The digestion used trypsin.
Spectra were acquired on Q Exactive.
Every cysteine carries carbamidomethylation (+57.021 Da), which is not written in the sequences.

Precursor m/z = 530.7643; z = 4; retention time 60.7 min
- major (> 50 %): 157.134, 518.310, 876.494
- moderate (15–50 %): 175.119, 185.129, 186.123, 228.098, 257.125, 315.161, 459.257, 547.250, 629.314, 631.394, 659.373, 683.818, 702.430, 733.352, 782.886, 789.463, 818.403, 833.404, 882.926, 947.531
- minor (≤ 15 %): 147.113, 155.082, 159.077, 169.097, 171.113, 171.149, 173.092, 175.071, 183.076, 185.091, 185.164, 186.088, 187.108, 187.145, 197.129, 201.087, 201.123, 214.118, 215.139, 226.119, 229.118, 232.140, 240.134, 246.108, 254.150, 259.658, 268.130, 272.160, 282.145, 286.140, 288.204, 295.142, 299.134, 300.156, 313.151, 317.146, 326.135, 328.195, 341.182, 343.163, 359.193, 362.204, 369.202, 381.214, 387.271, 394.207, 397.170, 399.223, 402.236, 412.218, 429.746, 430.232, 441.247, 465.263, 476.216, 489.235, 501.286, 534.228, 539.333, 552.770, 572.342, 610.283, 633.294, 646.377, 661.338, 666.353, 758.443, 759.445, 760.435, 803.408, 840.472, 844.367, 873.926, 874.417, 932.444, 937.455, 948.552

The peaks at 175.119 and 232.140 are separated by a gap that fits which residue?
Between the peaks lies a gap of 57.021, matching glycine (G), for which the residue mass is 57.021.

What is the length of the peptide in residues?
Residues: 19.

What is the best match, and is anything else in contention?
AANVEAVVFDRN[+0.9840]GFPYHGR (high, 99%)

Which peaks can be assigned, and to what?
y(1) (175.119); y(2) (232.140); b(3) (257.125); int. VEA-H2O (282.145); int. VEA (300.156); y(5)(2+) (315.161); int. NVE (343.163); y(3) (369.202); int. VEAV (399.223); y(12)(3+) (489.235); int. FDRN[+0.9840] (534.228); y(9)(2+) (552.770); y(10)(2+) (610.283); y(5) (629.314); y(11)(2+) (683.818); y(12)(2+) (733.352); y(13)(2+) (782.886); y(14)(2+) (818.403); y(7) (833.404); y(15)-H2O(2+) (873.926); y(15)-NH3(2+) (874.417); y(15)(2+) (882.926)

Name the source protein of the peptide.
Large ribosomal subunit protein uL18 (rplR, Q1D759), residues 85 to 103.

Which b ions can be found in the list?
b3.

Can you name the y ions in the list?
y1, y2, y3, y5, y7, y9, y10, y11, y12, y13, y14 and y15.

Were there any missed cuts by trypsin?
It contains 1, located after R11.